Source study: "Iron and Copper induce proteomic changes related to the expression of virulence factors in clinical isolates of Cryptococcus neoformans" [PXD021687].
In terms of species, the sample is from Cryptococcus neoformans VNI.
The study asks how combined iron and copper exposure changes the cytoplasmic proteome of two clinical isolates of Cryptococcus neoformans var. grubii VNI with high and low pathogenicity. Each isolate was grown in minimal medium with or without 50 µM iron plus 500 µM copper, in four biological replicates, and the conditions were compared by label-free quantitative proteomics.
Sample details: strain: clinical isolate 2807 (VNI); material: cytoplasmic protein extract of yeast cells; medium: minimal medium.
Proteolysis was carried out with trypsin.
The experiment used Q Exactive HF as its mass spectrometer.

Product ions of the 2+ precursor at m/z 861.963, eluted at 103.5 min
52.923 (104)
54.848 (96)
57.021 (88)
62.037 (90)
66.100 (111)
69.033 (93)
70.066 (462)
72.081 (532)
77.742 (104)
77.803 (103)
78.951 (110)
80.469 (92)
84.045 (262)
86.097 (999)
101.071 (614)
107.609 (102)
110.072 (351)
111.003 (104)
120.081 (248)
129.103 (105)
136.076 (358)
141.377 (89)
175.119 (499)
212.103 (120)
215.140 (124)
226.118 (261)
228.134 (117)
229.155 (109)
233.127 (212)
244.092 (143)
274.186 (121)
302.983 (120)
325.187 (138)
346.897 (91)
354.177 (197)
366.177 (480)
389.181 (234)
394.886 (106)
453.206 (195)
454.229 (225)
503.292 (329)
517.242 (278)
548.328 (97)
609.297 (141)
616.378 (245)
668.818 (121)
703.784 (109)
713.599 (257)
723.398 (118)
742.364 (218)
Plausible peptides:
  YPQQSYVQLLNTIR	0.90
Formula: C78H123N21O23; Theoretical neutral mass: 1721.9101 Da; Explained intensity: 55%; Backbone bonds with an ion: 5 of 13; Protein match: Metacaspase-1 (CNAG_04636, J9VY73); Protein positions: 422-435; Protein's organism: Cryptococcus neoformans; Order not shown by the fragments: Y1-Q3, S5-L9, N11-I13
Peak labels:
70.066 P immonium
72.081 V immonium
84.045 Q-NH3 immonium
86.097 L/I immonium
101.071 Q immonium
136.076 Y immonium
175.119 y1
215.140 int. TI
226.118 int. PQ
228.134 int. VQ
233.127 a2
354.177 int. PQQ
389.181 b3
503.292 y4
517.242 b4
616.378 y5
723.398 y12-NH3²⁺